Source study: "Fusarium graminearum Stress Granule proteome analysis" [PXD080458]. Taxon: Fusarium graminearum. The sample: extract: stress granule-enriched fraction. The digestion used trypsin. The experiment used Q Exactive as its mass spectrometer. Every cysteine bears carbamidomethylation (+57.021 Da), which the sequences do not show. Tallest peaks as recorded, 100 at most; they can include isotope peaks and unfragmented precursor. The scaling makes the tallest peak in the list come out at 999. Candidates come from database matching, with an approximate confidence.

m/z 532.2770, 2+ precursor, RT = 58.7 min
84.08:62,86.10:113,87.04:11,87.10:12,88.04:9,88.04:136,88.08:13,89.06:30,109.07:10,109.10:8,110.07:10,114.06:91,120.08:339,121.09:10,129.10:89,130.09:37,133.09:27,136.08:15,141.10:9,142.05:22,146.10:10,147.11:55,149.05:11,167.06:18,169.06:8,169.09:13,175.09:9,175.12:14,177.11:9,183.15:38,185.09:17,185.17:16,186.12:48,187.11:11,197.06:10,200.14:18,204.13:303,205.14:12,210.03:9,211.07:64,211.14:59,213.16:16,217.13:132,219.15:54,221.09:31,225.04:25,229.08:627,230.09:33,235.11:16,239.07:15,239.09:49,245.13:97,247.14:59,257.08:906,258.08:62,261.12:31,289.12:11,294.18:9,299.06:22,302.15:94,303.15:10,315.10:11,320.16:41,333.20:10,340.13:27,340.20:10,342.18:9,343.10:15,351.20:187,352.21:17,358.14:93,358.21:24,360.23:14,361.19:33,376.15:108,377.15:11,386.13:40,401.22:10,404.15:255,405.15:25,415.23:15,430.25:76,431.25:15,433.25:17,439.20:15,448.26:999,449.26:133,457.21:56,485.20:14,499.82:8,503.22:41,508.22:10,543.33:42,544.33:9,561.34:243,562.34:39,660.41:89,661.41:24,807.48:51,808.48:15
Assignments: 448.26 (y4+); 257.08 (b2+); 229.08 (a2+); 120.08 (Imm-F); 204.13 (y2+); 404.15 (b3+); 561.34 (y5+); 351.20 (y3+); 88.04 (Imm-D); 449.26 (y4+ 13C); 217.13 (internal PF-CO); 86.10 (Imm-L/I); 376.15 (a3+); 245.13 (internal PF); 302.15 (internal PFG); 114.06 (a1+); 660.41 (y6+); 129.10 (y1-H2O+); 430.25 (y4-H2O+); 84.08 (Imm-K-NH3); 258.08 (b2+ 13C); 211.14 (internal IP); 247.14 (internal FV); 147.11 (y1+); 219.15 (internal FV-CO); 807.48 (y7+); 186.12 (y2-H2O+); 503.22 (b4+); 386.13 (b3-H2O+); 562.34 (y5+ 13C); 183.15 (internal IP-CO); 130.09 (y1-NH3+); 230.09 (a2+ 13C); 405.15 (b3+ 13C); 358.21 (internal IPF); 661.41 (y6+ 13C); 142.05 (b1+); 352.21 (y3+ 13C); 185.17 (internal VI-CO); 213.16 (internal VI); 808.48 (y7+ 13C); 239.07 (b2-H2O+); 415.23 (internal IPFG); 431.25 (y4-H2O+ 13C); 485.20 (b4-H2O+); 360.23 (internal FVI); 87.10 (Imm-L/I 13C); 205.14 (y2+ 13C); 187.11 (y2-NH3+); 377.15 (a3+ 13C); 121.09 (Imm-F 13C); 303.15 (internal PFG 13C)
Hits:
1. [Delta:H(2)C(2)]-DDFVIPFGK | 0.85
Share of listed intensity explained: 86% | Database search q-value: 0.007 | Precursor neutral mass: 1062.539 Da | Order not shown by the fragments: none